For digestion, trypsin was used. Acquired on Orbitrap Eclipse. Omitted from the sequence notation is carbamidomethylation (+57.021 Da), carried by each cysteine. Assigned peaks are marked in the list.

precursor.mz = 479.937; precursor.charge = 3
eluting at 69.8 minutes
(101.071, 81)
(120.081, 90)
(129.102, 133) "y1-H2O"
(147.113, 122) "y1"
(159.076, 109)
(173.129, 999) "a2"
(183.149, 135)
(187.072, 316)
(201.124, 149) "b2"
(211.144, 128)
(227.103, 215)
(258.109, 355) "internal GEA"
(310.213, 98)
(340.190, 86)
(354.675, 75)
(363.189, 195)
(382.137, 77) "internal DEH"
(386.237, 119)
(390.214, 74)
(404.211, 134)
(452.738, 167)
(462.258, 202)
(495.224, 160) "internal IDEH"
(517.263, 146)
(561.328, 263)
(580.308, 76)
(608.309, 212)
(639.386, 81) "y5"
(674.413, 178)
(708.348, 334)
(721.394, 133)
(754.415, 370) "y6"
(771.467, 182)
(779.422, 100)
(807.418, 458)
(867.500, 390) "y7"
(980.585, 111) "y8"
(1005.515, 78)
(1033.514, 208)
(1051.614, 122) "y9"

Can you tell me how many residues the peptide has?
13 amino acid residues.

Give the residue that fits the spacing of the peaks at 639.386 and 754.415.
Taking the difference yields 115.029, in agreement with aspartate (D), residue mass 115.027.

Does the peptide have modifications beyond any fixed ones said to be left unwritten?
No modifications to list.

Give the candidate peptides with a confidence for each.
TVGEALIDEHLLK
Chance of being right: 99%
Likely co-fragmented peptide: GHRIDEVPELPLVVSEK, 4+, precursor 480.02. Ions: 363.19 [y3], 462.26 [y4], 561.33 [y5], 674.41 [y6], 708.35 [b6], 771.47 [y7], 807.42 [b7], 1033.51 [b9]